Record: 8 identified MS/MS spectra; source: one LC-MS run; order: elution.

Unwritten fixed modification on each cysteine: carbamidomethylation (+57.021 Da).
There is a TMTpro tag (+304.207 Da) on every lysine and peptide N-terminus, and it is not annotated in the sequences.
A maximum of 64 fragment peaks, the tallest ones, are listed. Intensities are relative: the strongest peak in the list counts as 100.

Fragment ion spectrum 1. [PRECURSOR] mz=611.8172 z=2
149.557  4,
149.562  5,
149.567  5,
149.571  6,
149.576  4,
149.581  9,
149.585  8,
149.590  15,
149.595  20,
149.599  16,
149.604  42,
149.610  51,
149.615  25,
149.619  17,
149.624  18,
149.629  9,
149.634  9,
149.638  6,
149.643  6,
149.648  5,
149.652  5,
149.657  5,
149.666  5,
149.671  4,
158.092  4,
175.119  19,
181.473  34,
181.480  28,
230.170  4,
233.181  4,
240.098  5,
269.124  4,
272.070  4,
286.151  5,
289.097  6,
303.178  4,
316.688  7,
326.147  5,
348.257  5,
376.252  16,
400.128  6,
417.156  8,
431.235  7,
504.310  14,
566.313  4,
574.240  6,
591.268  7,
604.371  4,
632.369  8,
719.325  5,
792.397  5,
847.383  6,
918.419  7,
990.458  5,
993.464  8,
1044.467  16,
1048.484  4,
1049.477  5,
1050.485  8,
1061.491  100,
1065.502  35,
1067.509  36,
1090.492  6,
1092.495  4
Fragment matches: 158.092 is y1-NH3+; 175.119 is y1+; 286.151 is y2-NH3+; 303.178 is y2+; 348.257 is a1+; 376.252 is b1+; 431.235 is y3+; 504.310 is b2+; 574.240 is y4-NH3+; 591.268 is y4+; 604.371 is a3+; 632.369 is b3+; 719.325 is y5+; 792.397 is b4+; 847.383 is y6+
Rank 1: AQQCQQR, high
Monoisotopic mass: 1221.6209 Da; Precursor mass error: -0.9 ppm; Explained intensity: 15%; Backbone bonds with an ion: 6 of 6

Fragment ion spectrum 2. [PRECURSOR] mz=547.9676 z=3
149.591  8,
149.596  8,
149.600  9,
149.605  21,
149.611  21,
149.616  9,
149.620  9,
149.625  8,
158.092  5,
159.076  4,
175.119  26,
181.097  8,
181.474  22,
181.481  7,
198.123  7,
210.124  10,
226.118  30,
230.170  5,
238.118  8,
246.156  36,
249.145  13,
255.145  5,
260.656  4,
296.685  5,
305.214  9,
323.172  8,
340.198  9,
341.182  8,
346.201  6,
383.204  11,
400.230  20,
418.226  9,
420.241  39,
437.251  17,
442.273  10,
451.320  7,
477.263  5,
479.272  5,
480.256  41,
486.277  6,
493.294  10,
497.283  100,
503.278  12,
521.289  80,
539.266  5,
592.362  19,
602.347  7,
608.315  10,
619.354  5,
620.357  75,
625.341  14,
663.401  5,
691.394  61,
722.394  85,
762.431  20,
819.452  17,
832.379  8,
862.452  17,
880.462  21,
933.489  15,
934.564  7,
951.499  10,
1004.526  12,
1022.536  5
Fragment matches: 158.092 is y1-NH3+; 159.076 is int. GT; 175.119 is y1+; 198.123 is int. PQ-CO; 226.118 is int. PQ; 249.145 is y4++; 305.214 is cleaved tag; 323.172 is int. PQP; 383.204 is y3-NH3+; 400.230 is y3+; 420.241 is b1+; 479.272 is y4-H2O+; 480.256 is y4-NH3+; 493.294 is a2+; 497.283 is y4+; 503.278 is b2-H2O+; 521.289 is b2+; 592.362 is a3+; 602.347 is b3-H2O+; 608.315 is y5-NH3+; 620.357 is b3+; 625.341 is y5+; 663.401 is a4+; 691.394 is b4+; 722.394 is y6+; 762.431 is b5+; 819.452 is b6+; 862.452 is y8-H2O+; 880.462 is y8+; 933.489 is y9-H2O+; 951.499 is y9+; 1004.526 is y10-H2O+; 1022.536 is y10+
Rank 1: DTVAAGTPQPPQR, very high
Monoisotopic mass: 1640.8807 Da; Precursor mass error: +0.2 ppm; Explained intensity: 73%; Backbone bonds with an ion: 11 of 12

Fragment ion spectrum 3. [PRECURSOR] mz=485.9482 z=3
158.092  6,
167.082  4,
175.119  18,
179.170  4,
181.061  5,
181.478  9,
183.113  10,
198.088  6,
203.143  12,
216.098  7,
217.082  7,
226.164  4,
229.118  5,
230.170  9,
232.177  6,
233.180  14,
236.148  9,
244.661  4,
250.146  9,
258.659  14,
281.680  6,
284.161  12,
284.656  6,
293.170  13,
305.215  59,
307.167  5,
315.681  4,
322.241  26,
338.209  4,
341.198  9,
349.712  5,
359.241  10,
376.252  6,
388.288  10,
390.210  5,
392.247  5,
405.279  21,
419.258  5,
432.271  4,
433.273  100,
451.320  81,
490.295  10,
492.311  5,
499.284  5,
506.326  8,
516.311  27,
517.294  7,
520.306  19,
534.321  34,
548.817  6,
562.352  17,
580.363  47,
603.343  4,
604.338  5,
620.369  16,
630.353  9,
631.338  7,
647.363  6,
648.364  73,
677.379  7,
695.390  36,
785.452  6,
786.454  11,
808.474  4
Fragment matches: 198.088 is int. TN-H2O; 216.098 is int. TN; 226.164 is y1++; 229.118 is int. LD; 281.680 is y2-H2O++; 305.215 is cleaved tag; 405.279 is a1+; 433.273 is b1+; 451.320 is y1+; 506.326 is a2+; 516.311 is b2-H2O+; 517.294 is b2-NH3+; 534.321 is b2+; 562.352 is y2-H2O+; 580.363 is y2+; 620.369 is a3+; 630.353 is b3-H2O+; 631.338 is b3-NH3+; 648.364 is b3+; 677.379 is y3-H2O+; 695.390 is y3+; 808.474 is y4+
Rank 1: QTNLDEK, very high
Monoisotopic mass: 1454.8226 Da; Precursor mass error: +0.1 ppm; Explained intensity: 63%; Backbone bonds with an ion: 6 of 6

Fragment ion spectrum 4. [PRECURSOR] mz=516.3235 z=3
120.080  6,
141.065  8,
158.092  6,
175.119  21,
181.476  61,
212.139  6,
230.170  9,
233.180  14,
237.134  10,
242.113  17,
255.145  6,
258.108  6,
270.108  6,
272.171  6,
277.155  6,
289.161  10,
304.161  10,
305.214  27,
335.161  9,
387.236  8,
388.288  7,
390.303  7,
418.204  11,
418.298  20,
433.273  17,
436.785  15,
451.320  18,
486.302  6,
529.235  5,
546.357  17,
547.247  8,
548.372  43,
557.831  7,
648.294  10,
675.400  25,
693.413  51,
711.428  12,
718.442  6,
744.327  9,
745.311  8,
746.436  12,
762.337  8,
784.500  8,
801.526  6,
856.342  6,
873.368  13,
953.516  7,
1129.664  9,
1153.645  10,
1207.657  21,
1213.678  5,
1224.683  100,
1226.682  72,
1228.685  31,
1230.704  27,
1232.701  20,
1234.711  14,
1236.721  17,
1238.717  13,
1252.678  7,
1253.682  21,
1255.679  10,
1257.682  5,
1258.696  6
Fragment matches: 305.214 is cleaved tag; 390.303 is a1+; 418.298 is b1+; 436.785 is y5++; 451.320 is y1+; 546.357 is b2+; 548.372 is y2+; 675.400 is b3+; 718.442 is a4+; 746.436 is b4+; 784.500 is y4-NH3+; 801.526 is y4+; 1129.664 is y7+
Rank 1: LQEAPRPK, very high
Monoisotopic mass: 1545.9488 Da; Precursor mass error: -0.1 ppm; Explained intensity: 21%; Backbone bonds with an ion: 6 of 7

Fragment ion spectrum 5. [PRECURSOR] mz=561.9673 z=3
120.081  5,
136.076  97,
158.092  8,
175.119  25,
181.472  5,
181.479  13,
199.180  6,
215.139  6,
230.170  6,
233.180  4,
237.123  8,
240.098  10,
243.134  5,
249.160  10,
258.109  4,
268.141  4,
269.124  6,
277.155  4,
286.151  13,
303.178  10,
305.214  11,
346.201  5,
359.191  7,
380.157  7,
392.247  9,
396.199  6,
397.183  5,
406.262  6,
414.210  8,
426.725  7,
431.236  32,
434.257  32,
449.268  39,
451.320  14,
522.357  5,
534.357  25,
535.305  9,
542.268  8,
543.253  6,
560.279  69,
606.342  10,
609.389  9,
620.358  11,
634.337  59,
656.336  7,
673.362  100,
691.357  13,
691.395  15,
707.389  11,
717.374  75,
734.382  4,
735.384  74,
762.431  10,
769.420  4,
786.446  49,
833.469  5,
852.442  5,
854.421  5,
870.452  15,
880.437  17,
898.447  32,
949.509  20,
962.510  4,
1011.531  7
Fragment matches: 136.076 is imm(Y); 158.092 is y1-NH3+; 175.119 is y1+; 215.139 is int. LE-CO; 240.098 is int. EQ-H2O; 243.134 is int. LE; 249.160 is int. YL-CO; 258.109 is int. EQ; 277.155 is int. YL; 286.151 is y2-NH3+; 303.178 is y2+; 305.214 is cleaved tag; 406.262 is a1+; 414.210 is y3-NH3+; 431.236 is y3+; 434.257 is b1+; 535.305 is a2+; 542.268 is y4-H2O+; 543.253 is y4-NH3+; 560.279 is y4+; 606.342 is a3+; 634.337 is b3+; 656.336 is y5-NH3+; 673.362 is y5+; 707.389 is a4+; 717.374 is b4-H2O+; 735.384 is b4+; 769.420 is y6-NH3+; 786.446 is y6+; 870.452 is a5+; 880.437 is b5-H2O+; 898.447 is b5+; 949.509 is y7+; 1011.531 is b6+
Rank 1: EEATYLLEQQR, very high
Monoisotopic mass: 1682.8800 Da; Precursor mass error: +0.0 ppm; Explained intensity: 76%; Backbone bonds with an ion: 9 of 10
Further peaks fit a co-eluting peptide: SVEAAAELSAK (3+), giving 451.320 is y1+; 522.357 is y2+; 609.389 is y3+; 620.358 is b3+; 691.395 is b4+; 762.431 is b5+; 833.469 is b6+; 962.510 is b7+

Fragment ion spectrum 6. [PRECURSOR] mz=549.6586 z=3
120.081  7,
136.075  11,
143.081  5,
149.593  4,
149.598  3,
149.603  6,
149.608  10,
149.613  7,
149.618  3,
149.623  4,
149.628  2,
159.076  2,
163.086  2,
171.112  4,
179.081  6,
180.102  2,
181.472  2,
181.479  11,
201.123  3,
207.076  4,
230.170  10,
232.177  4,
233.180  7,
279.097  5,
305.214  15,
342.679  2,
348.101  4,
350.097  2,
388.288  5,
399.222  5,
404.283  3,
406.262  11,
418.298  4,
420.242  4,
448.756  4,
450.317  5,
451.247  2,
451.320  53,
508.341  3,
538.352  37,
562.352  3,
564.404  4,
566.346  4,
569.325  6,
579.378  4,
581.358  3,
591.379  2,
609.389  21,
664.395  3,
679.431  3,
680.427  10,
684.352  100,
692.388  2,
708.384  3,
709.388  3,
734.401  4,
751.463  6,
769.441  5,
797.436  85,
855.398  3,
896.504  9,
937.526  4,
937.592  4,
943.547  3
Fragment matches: 136.075 is imm(Y); 143.081 is int. AA; 159.076 is int. AS; 171.112 is int. VA; 279.097 is int. YD; 305.214 is cleaved tag; 399.222 is int. DLVA; 406.262 is b1+; 451.320 is y1+; 538.352 is y2+; 569.325 is b2+; 591.379 is y3-H2O+; 609.389 is y3+; 680.427 is y4+; 684.352 is b3+; 751.463 is y5+; 769.441 is a4+; 797.436 is b4+; 896.504 is b5+
Rank 1: TYDLVAAASK, very high
Monoisotopic mass: 1645.9536 Da; Precursor mass error: +0.2 ppm; Explained intensity: 68%; Backbone bonds with an ion: 9 of 9

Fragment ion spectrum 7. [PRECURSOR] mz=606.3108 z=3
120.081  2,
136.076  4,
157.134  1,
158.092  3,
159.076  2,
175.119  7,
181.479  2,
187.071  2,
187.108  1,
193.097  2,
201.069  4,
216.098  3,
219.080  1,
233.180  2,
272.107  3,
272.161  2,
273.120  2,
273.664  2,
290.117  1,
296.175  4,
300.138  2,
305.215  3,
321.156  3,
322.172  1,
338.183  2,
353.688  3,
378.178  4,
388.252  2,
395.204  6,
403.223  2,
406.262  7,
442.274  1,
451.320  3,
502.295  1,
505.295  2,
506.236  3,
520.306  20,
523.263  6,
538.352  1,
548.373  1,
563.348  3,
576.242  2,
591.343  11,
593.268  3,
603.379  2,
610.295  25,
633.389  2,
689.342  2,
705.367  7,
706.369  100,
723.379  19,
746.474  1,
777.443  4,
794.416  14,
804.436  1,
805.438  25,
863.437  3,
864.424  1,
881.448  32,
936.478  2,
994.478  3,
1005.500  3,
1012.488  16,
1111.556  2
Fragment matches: 136.076 is imm(Y); 158.092 is y1-NH3+; 159.076 is int. SA; 175.119 is y1+; 187.071 is int. AD; 201.069 is int. MS-H2O; 216.098 is int. SQ; 219.080 is int. MS; 272.107 is int. MSA-H2O; 272.161 is int. SAL; 273.120 is int. SQG; 290.117 is int. MSA; 305.215 is cleaved tag; 321.156 is y2-NH3+; 338.183 is y2+; 378.178 is y3-NH3+; 395.204 is y3+; 406.262 is b1+; 502.295 is b2-H2O+; 506.236 is y4-NH3+; 520.306 is b2+; 523.263 is y4+; 563.348 is a3+; 591.343 is b3+; 593.268 is y5-NH3+; 610.295 is y5+; 689.342 is b4-NH3+; 705.367 is y6-H2O+; 706.369 is b4+; 723.379 is y6+; 777.443 is a5+; 794.416 is y7+; 805.438 is b5+; 863.437 is y8-H2O+; 864.424 is y8-NH3+; 881.448 is y8+; 936.478 is b6+; 994.478 is y9-H2O+; 1005.500 is b7-H2O+; 1012.488 is y9+; 1111.556 is y10+
Rank 1: TNADVMSALSQGYR, very high
Monoisotopic mass: 1815.9110 Da; Precursor mass error: -0.2 ppm; Explained intensity: 89%; Backbone bonds with an ion: 13 of 13

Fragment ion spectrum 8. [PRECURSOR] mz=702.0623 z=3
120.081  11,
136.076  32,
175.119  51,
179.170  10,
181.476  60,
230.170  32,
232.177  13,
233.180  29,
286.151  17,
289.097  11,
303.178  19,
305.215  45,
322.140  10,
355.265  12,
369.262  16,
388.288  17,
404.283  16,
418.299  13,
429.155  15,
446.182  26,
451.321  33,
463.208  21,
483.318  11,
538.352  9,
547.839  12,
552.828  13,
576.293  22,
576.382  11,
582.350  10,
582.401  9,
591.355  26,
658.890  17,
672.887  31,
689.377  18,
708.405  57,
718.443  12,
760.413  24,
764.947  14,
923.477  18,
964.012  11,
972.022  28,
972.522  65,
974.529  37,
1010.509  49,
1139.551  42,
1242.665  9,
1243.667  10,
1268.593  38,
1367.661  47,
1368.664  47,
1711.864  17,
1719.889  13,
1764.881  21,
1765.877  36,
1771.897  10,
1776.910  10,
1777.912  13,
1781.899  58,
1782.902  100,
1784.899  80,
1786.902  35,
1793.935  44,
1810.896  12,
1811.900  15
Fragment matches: 136.076 is imm(Y); 175.119 is y1+; 286.151 is y2-NH3+; 303.178 is y2+; 305.215 is cleaved tag; 322.140 is int. SYA; 369.262 is b1++; 446.182 is y3-NH3+; 463.208 is y3+; 483.318 is b3++; 547.839 is b4++; 576.293 is y4+; 582.350 is b5-H2O++; 591.355 is b5++; 672.887 is b6++; 689.377 is y5+; 708.405 is b7++; 760.413 is y6+; 764.947 is b8++; 923.477 is y7+; 1010.509 is y8+; 1139.551 is y9+; 1268.593 is y10+; 1367.661 is y11+; 1368.664 is y11+ M+1
Rank 1: KVEESYALLCQR, very high
Monoisotopic mass: 2103.1644 Da; Precursor mass error: +0.3 ppm; Explained intensity: 42%; Backbone bonds with an ion: 11 of 11

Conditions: Species in the dataset: Homo sapiens and Mus musculus. The study tests whether the enzyme PCMT1 forms the C-terminal cyclic imide degron recognised by cereblon (CRBN), and how PCMT1 and CRBN regulate substrates such as GLUL and PPA1. The deposited runs are high-pH fractions of one TMT-multiplexed proteome of hippocampus from wild-type and Crbn knockout mice, with 4 mice per genotype. Experimental condition: run type: fraction series; material: hippocampus; tmt channels: wild type and Crbn knockout mice (4 each); fraction: 14. Enzymatic digestion was performed using trypsin. Note that the data were acquired on Orbitrap Eclipse with HCD fragmentation.